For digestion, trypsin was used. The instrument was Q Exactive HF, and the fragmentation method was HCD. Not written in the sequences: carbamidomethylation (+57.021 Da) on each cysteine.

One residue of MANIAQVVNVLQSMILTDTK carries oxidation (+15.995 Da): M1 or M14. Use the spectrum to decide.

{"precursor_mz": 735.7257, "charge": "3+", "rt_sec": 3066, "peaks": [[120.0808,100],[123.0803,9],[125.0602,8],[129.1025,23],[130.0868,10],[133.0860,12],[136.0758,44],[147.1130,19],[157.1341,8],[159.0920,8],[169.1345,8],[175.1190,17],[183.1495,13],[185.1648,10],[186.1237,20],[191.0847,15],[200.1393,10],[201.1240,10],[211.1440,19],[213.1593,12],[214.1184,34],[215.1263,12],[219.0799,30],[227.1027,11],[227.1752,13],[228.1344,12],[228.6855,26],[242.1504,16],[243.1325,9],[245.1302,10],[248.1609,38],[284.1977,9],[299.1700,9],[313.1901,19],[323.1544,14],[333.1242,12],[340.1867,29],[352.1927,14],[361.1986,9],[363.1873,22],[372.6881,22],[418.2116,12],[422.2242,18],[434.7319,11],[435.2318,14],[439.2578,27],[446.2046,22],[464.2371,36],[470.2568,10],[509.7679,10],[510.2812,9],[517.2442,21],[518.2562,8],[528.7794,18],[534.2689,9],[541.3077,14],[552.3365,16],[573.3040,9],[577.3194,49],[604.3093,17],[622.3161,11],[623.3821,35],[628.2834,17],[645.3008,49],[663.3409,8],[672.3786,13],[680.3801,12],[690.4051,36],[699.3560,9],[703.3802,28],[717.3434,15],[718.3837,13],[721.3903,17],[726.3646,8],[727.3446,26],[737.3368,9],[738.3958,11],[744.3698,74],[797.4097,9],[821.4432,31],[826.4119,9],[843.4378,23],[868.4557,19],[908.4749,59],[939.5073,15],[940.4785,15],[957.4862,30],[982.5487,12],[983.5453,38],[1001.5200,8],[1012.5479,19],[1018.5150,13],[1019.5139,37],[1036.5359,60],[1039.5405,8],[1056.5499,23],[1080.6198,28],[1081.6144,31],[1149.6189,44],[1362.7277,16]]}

It is on M1, making the peptide M(ox)ANIAQVVNVLQSMILTDTK. b(7) at 744.3698, y(8) at 908.4749 and y(9) at 1036.5359: consistent with M1, not with M14.

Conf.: very strong
Fragment annotation: 129.1025: y(1)-H2O, 130.0868: y(1)-NH3, 147.1130: y(1), 185.1648: int. VL-CO, 186.1237: int. VN-CO, 191.0847: a(2), 200.1393: int. NI-CO, 213.1593: int. VL, 214.1184: int. VN, 219.0799: b(2), 227.1752: int. IL, 228.1344: int. NI, 242.1504: int. LQ, 245.1302: int. MI, 248.1609: y(2), 299.1700: int. ANI, 333.1242: b(3), 363.1873: y(3), 418.2116: a(4), 446.2046: b(4), 464.2371: y(4), 509.7679: y(9)-H2O^2, 517.2442: b(5), 577.3194: y(5), 645.3008: b(6), 690.4051: y(6), 726.3646: b(7)-H2O, 727.3446: b(7)-NH3, 744.3698: b(7), 821.4432: y(7), 826.4119: b(8)-NH3, 843.4378: b(8), 908.4749: y(8), 957.4862: b(9), 1018.5150: y(9)-H2O, 1019.5139: y(9)-NH3, 1036.5359: y(9), 1056.5499: b(10), 1149.6189: y(10), 1362.7277: y(12)